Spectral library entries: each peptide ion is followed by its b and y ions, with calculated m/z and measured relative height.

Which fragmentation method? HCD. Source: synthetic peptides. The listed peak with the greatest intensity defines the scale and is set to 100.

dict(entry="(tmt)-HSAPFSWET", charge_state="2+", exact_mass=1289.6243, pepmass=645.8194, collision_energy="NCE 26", msms=[(1171.573,4.0,"b8"),(1042.531,57.0,"b7"),(856.451,100.0,"b6"),(769.419,61.0,"b5"),(766.341,23.0,"y6"),(622.351,4.0,"b4"),(586.290,96.0,"b8++"),(525.298,90.0,"b3"),(521.769,35.0,"b7++"),(454.261,11.0,"b2"),(435.187,10.0,"y3"),(428.729,37.0,"b6++"),(385.213,14.0,"b5++"),(367.229,8.0,"b1"),(311.679,3.0,"b4++"),(249.108,13.0,"y2"),(120.066,4.0,"y1")])

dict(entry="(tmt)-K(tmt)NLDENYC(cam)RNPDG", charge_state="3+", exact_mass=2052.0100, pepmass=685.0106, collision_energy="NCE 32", msms=[(1239.469,4.4,"y10"),(1124.443,12.2,"y9"),(995.400,5.6,"y8"),(929.582,1.1,"b4"),(883.456,3.3,"b10++"),(881.357,3.3,"y7"),(826.435,3.3,"b9++"),(748.384,6.7,"b8++"),(718.294,5.6,"y6"),(701.471,1.1,"b2"),(668.369,17.8,"b7++"),(587.428,1.1,"b1"),(586.837,22.2,"b6++"),(558.263,3.3,"y5"),(529.816,21.1,"b5++"),(465.295,100.0,"b4++"),(407.781,16.7,"b3++"),(402.162,4.4,"y4"),(351.239,15.6,"b2++"),(294.218,10.0,"b1++"),(288.119,24.4,"y3")])

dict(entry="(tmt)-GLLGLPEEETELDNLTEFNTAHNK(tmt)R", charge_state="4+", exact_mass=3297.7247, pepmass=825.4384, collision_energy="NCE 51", msms=[(1345.717,1.0,"y9"),(1216.675,2.0,"y8"),(1069.606,2.0,"y7"),(1038.603,1.0,"b8"),(955.563,2.0,"y6"),(909.561,4.0,"b7"),(854.516,2.0,"y5"),(783.479,3.0,"y4"),(723.886,1.0,"y10++"),(683.465,41.0,"b5"),(673.362,1.0,"y9++"),(646.420,2.0,"y3"),(608.841,2.0,"y8++"),(570.381,100.0,"b4"),(535.307,1.0,"y7++"),(532.377,2.0,"y2"),(513.360,37.0,"b3"),(427.762,1.0,"y5++"),(400.276,42.0,"b2"),(392.243,1.0,"y4++"),(287.192,24.0,"b1"),(175.119,7.0,"y1")])

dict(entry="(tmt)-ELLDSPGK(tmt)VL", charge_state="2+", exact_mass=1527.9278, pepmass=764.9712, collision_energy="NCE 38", msms=[(1170.729,10.0,"y9"),(1057.646,11.0,"y8"),(944.561,23.0,"y7"),(829.534,59.0,"y6"),(787.440,26.0,"b5"),(742.502,44.0,"y5"),(700.408,100.0,"b4"),(699.424,23.0,"b9++"),(649.890,40.0,"b8++"),(645.450,9.0,"y4"),(588.428,6.0,"y3"),(585.381,22.0,"b3"),(472.297,38.0,"b2"),(359.213,62.0,"b1"),(231.170,7.0,"y2"),(132.102,1.0,"y1")])

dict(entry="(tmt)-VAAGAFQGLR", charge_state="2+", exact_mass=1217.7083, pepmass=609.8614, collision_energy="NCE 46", msms=[(931.520,3.0,"b8"),(890.484,21.0,"y9"),(874.498,6.0,"b7"),(819.447,10.0,"y8"),(748.410,10.0,"y7"),(746.440,20.0,"b6"),(691.389,3.0,"y6"),(620.352,6.0,"y5"),(599.371,100.0,"b5"),(528.334,94.0,"b4"),(473.283,9.0,"y4"),(471.313,34.0,"b3"),(400.276,45.0,"b2"),(345.224,15.0,"y3"),(329.239,63.0,"b1"),(288.203,7.0,"y2"),(175.119,97.0,"y1")])

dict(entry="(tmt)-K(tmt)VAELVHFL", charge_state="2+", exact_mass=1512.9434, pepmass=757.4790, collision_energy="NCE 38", msms=[(1098.729,43.0,"b6"),(999.660,41.0,"b5"),(886.576,33.0,"b4"),(691.932,5.0,"b8++"),(686.497,7.0,"b2"),(618.397,43.0,"b7++"),(587.428,12.0,"b1"),(549.868,100.0,"b6++"),(515.298,2.0,"y4"),(500.334,99.0,"b5++"),(443.792,62.0,"b4++"),(416.229,27.0,"y3"),(279.170,9.0,"y2")])